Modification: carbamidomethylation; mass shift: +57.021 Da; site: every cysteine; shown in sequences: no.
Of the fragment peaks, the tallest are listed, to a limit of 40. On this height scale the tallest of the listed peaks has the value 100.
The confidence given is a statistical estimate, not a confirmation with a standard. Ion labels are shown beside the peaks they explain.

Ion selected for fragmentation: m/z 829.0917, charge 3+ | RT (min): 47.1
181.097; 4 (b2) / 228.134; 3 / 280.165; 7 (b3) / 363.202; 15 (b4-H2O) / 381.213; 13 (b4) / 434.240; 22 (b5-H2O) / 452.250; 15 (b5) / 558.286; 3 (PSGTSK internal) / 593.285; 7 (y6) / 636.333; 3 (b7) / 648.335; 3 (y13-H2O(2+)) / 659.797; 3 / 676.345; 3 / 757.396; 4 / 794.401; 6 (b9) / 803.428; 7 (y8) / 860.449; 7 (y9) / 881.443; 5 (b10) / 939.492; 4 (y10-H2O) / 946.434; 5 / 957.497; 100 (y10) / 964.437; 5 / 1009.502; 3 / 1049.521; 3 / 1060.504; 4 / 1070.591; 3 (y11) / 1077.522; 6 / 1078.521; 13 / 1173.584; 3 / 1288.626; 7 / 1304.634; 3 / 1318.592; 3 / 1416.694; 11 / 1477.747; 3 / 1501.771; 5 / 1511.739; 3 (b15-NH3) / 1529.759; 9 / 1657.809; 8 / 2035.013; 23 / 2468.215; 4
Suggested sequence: (+26)-PGVTAPSGTSKYDQIPGPLGSQSSK (good)
Calculated monoisotopic mass: 2484.2496 Da | Intensity explained: 64% | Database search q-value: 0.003 | From protein: Putative trihydroxynaphthalene reductase (tih, A7DWM6) | Stretches of unproven order: P1-G2, P6-S7, G8-T9, K11-Q14, P18-L19, G20-K25

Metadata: The sample was sourced from Sordaria macrospora. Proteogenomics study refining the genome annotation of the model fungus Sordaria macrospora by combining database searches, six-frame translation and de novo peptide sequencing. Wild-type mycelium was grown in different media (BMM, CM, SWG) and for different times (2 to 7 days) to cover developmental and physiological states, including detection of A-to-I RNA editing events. Sample details: strain: R19027 (wild type); genotype: wild type; genome: PRJNA391581; material: mycelium; time: 7 days; medium: BMM liquid medium; method: trypsin digestion, pH 8. The sample was digested using trypsin.